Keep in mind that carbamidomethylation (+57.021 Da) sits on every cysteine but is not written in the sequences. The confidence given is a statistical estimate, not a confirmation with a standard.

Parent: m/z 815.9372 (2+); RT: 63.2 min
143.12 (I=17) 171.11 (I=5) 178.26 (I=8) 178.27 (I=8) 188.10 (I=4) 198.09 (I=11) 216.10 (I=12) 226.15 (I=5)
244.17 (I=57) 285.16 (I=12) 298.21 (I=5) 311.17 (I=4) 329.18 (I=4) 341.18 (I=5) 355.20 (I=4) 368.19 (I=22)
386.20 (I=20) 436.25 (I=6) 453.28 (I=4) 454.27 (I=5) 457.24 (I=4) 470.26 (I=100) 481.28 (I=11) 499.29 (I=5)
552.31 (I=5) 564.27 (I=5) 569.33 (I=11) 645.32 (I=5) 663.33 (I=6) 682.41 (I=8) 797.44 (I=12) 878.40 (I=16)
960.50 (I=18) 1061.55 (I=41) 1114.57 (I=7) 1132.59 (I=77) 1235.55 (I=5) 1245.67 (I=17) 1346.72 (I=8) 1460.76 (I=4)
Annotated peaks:
ion	m/z
y(2) +PK	244.17
y(4) +PE	470.26
y(5) +V	569.33
y(6) +L	682.41
y(7) +D	797.44
y(8) +Y	960.50
y(9) +T	1061.55
y(10) +A	1132.59
y(11) +L	1245.67
y(12) +T	1346.72
y(13) +N	1460.76
b(2) +GI	171.11
b(3) +N	285.16
b(4) +T	386.20
b(5) +L	499.29
y(2)-H2O	226.15
y(3)-H2O	355.20
y(10)-H2O	1114.57
b(4)-H2O	368.19
b(5)-H2O	481.28
b(6)-H2O	552.31
a(2)	143.12
int NT-CO	188.10
int NT-H2O	198.09
int NT	216.10
int INT-H2O	311.17
int INT	329.18
Top candidate: GINTLATYDLVPEPK
Certainty: 99%
Mods: none; Monoisotopic mass: 1629.8614 Da; Precursor mass error: -0.9 ppm; Matched intensity: 86%; Bonds covered: 11 of 14; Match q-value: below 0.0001; Source protein: Cytochrome c oxidase subunit 5A, mitochondrial (COX5A, B0VYX8); Location: 73-87; Neutral mass: 1629.860 Da; Residues the ladder does not order: G1-I2, P12-E13, P14-K15

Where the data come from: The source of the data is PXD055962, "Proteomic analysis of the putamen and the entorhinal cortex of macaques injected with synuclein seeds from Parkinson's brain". Sample conditions: organism: Papio (baboon). enzyme=trypsin. Fragmentation was carried out by HCD, with Orbitrap Fusion Lumos as the instrument.